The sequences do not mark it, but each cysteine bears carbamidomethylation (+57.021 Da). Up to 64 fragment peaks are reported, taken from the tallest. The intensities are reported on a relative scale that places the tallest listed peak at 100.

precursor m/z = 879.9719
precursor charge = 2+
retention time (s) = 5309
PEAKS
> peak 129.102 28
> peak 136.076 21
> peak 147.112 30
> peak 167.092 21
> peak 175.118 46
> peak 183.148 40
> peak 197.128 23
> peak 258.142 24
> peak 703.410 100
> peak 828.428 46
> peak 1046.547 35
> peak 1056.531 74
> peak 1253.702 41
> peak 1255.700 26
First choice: RAGLSIDDLDSLLNTR
P(correct): 0.90
Close rivals: -
Elemental formula: C73H127N23O27
Theoretical neutral mass: 1757.9272 Da
Mass error: +1.2 ppm
Backbone bonds with an ion: 4 of 15
Stretches of unproven order: R1-D7, L9-D10, S11-T15
Peaks accounted for: 175.118: y(1), 703.410: y(6), 828.428: b(8), 1046.547: y(9), 1056.531: b(10)

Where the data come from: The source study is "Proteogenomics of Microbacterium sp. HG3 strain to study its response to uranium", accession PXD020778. The sample analysed here came from Microbacterium sp. Sample conditions: strain: HG3. Protein cleavage by trypsin. Recorded on Q Exactive HF.